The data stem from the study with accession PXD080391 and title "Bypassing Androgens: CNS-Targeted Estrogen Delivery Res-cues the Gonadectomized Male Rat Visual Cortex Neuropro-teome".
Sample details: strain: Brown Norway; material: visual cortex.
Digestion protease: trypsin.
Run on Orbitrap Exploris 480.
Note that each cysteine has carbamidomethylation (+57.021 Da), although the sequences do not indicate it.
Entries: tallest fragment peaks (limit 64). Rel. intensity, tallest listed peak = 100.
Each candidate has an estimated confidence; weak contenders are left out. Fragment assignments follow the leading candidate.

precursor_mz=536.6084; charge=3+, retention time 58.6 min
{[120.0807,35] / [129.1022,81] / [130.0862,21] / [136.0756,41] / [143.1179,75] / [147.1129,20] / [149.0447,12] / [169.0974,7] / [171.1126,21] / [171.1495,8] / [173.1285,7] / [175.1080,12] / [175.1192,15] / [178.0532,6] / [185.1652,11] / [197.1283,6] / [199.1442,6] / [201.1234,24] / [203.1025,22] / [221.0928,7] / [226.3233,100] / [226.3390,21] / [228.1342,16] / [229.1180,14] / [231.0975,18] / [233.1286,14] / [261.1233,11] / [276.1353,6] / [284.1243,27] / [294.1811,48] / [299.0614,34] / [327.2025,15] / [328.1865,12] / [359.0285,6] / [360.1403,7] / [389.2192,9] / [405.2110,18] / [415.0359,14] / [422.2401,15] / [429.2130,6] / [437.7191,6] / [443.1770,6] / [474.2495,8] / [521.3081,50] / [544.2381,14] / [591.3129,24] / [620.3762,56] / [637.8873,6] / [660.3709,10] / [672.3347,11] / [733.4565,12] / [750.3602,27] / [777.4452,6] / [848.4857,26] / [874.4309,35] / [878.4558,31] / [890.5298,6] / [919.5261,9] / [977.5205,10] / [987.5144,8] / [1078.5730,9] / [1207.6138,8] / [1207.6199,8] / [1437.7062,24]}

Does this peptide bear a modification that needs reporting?
No modification to report.

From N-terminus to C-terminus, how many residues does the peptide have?
It contains 14 residues.

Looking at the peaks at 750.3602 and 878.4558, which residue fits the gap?
A gap of 128.0956 fits lysine (K), residue mass 128.0950.

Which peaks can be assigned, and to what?
  175.1192 y1
  474.2495 y4
  750.3602 y6
  878.4558 y7
  977.5205 y8
  1078.5730 y9
  1207.6138 y10
  1437.7062 y12
  171.1126 b2
  229.1180 y4-17^2
  143.1179 a2
  360.1403 internal-TEE
  405.2110 internal-KEF
  120.0807 imm. F

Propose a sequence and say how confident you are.
AVTEETVKEFMAPR (99%)
Looks chimeric with: TTKPYPADIVVQFK, charge 3, m/z 536.30; its peaks: y1 147.1129, b2 203.1025, y2 294.1811, y3 422.2401, y4 521.3081, b5 591.3129, y5 620.3762, y6 733.4565, y7 848.4857, b8 874.4309, y8 919.5261, b9 987.5144